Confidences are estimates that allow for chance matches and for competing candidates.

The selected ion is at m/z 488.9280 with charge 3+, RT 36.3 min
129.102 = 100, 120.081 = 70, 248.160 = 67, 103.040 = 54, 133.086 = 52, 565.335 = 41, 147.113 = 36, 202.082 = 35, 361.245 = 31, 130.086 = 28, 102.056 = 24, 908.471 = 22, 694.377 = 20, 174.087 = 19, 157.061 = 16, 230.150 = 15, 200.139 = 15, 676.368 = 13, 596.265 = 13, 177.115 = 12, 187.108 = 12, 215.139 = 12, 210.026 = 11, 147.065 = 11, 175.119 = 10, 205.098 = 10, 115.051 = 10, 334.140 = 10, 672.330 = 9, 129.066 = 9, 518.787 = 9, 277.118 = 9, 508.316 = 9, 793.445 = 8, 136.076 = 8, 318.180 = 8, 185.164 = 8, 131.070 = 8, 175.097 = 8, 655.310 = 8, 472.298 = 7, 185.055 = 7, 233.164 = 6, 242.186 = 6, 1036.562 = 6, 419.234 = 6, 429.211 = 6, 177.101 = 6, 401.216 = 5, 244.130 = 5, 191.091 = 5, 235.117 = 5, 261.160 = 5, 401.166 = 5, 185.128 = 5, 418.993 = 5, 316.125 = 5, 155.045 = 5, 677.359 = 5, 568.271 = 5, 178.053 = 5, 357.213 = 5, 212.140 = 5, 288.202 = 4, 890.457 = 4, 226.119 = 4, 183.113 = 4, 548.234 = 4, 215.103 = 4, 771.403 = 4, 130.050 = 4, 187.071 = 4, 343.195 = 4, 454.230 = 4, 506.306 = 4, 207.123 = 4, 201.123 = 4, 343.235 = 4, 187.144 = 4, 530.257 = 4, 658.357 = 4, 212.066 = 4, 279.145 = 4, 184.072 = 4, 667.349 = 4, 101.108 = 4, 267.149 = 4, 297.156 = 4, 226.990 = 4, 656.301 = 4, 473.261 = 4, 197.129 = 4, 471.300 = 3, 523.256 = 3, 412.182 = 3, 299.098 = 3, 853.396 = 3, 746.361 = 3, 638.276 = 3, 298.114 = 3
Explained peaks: 147.11 = y1 +K; 248.16 = y2 +T; 361.25 = y3 +L; 508.32 = y4 +F; 565.34 = y5 +G; 694.38 = y6 +E; 793.45 = y7 +V; 908.47 = y8 +D; 1036.56 = y9 +K; 518.79 = y9^2; 202.08 = b2 +NS; 316.13 = b3 +N; 429.21 = b4 +L; 672.33 = b6 +KD; 771.40 = b7 +V; 129.10 = y1-H2O; 130.09 = y1-NH3; 230.15 = y2-H2O; 343.24 = y3-H2O; 676.37 = y6-H2O; 890.46 = y8-H2O; 667.35 = y12-NH3^2; 184.07 = b2-H2O; 185.06 = b2-NH3; 298.11 = b3-H2O; 299.10 = b3-NH3; 412.18 = b4-NH3; 655.31 = b6-NH3; 174.09 = a2; 401.22 = a4; 177.10 = int GF-CO; 187.07 = int EG; 187.11 = int DV-CO; 187.14 = int LT-CO; 197.13 = int LT-H2O; 205.10 = int GF; 215.10 = int DV; 215.14 = int LT; 233.16 = int FL-CO; 242.19 = int LK; 244.13 = int KD; 261.16 = int FL; 318.18 = int GFL; 334.14 = int EGF; 343.20 = int KDV; 357.21 = int LKD; 401.17 = int DVEG; 101.11 = immonium K; 102.06 = immonium E; 120.08 = immonium F
Interpretation: NSNLKDVEGFLTK (confidence 99%)
Formula: C64H105N17O22 | Precursor mass error: +0.1 ppm | Intensity explained: 65% | Bond coverage: 11 of 12 | Protein's organism: Homo sapiens | Residues whose order the peaks leave open: N1-S2

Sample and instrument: organism=Homo sapiens. Sample conditions: material: ejaculated spermatozoa. Proteolysis: trypsin. Fragmentation type: HCD.